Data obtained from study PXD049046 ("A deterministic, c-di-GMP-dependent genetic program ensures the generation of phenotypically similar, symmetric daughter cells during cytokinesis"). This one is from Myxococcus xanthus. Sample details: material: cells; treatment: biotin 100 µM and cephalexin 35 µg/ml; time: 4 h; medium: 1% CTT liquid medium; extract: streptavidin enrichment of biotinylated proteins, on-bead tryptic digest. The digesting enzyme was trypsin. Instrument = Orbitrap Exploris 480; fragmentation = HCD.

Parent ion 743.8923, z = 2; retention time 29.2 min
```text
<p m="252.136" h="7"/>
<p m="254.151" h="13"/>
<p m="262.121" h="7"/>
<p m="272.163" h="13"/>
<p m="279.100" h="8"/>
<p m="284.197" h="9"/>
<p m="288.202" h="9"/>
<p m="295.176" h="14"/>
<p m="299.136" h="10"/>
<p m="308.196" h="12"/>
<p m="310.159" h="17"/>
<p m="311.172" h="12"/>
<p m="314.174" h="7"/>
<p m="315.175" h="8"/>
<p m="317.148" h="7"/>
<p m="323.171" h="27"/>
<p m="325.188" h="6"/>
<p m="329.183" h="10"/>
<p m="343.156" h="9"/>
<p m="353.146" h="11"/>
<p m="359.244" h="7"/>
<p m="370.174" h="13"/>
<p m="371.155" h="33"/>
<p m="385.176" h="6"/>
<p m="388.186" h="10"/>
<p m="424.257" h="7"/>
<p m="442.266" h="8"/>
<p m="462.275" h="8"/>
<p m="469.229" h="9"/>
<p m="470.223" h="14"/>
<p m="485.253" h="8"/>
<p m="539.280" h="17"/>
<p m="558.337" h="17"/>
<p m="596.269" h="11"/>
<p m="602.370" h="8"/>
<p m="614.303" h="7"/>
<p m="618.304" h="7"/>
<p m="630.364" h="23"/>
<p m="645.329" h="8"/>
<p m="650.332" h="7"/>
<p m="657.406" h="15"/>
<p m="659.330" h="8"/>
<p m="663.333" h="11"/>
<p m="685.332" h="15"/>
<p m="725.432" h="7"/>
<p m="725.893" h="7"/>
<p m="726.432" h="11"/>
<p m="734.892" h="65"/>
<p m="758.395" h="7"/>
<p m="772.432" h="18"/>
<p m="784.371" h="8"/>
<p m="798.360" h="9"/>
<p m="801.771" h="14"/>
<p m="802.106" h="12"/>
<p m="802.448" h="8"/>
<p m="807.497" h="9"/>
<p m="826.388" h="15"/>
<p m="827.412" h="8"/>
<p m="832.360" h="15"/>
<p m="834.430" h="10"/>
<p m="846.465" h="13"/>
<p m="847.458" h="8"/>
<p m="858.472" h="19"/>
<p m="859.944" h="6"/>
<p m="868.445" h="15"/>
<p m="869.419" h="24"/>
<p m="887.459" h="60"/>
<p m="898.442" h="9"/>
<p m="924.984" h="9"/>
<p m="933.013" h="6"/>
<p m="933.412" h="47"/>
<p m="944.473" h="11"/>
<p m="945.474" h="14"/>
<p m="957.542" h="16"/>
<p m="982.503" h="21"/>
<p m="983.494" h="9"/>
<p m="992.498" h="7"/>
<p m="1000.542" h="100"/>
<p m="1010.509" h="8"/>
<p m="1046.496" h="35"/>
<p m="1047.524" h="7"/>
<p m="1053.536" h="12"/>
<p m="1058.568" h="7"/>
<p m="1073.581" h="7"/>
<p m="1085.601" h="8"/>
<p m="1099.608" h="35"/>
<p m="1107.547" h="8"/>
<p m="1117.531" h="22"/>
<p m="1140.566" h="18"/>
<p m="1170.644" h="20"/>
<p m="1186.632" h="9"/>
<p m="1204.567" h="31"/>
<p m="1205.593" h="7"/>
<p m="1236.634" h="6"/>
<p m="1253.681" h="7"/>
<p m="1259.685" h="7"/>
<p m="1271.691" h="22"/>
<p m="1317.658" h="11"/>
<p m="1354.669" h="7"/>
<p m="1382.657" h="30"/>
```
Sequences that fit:
#1 QSTAVLDDVAQALR 0.90
Modifications: none
Elemental formula: C62H107N19O23
Calculated monoisotopic mass: 1485.7787 Da
Share of listed intensity explained: 36%
Backbone bonds with an ion: 10 of 13
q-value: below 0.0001
What each peak is: 1000.542 [y9], 734.892 [p-18(2+)], 887.459 [y8], 1099.608 [y10], 371.155 [b4-17], 1271.691 [y12], 982.503 [b10-18], 1170.644 [y11], 772.432 [y7], 558.337 [y5], 657.406 [y6], 470.223 [b5-17], 272.163 [int(TAV)], 370.174 [b4-18], 254.151 [int(TAV-18)], 388.186 [b4], 299.136 [b3-18], 284.197 [int(AVL)], 288.202 [y2], 359.244 [y3], 1253.681 [y12-18], 317.148 [b3]